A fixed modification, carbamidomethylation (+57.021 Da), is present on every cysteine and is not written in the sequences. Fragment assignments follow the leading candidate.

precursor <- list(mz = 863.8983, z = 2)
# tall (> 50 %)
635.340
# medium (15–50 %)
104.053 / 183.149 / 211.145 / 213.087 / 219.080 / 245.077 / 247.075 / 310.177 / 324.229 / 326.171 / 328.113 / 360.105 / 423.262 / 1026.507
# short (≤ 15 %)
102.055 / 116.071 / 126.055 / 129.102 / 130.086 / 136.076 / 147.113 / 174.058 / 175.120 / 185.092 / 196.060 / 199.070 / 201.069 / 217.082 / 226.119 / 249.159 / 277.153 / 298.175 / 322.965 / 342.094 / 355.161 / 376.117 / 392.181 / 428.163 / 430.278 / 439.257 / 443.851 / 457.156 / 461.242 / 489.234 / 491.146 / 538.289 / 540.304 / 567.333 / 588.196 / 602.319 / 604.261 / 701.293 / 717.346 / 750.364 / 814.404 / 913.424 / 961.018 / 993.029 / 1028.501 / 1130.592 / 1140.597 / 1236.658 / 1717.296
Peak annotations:
y1 +K	147.113
y2 +Y	310.177
y3 +I	423.262
y4 +D	538.289
y5 +P	635.340
y6 +D	750.364
y7 +Y	913.424
y8 +L	1026.507
y10 +PI	1236.658
b2 +MD	247.075
b3 +E	376.117
b4 +D	491.146
b5 +P	588.196
y1-H2O	129.102
y1-NH3	130.086
a2	219.080
internal PI-CO	183.149
internal DP-CO	185.092
internal PI	211.145
internal DP	213.087
internal DE-CO	217.082
internal DE	245.077
internal LY-CO	249.159
internal LY	277.153
internal PIL	324.229
internal DPI	326.171
internal DPD	328.113
internal DED-H2O	342.094
internal DED	360.105
internal LYD	392.181
internal DPIL	439.257
internal DEDP	457.156
internal LYDP	489.234
internal PILYD	602.319
imm. E	102.055
imm. M	104.053
imm. Y	136.076
Proposed peptide: MDEDPILYDPDIYK (prob. 99%)
PTMs: none
Calculated monoisotopic mass: 1725.7808 Da
Matched intensity: 84%
Backbone bonds with an ion: 12 of 13

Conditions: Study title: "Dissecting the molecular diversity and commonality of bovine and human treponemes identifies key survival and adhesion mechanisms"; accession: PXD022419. Sample details: material: cell pellet. Digestion of the proteins employed trypsin. The measurements were made on Q Exactive.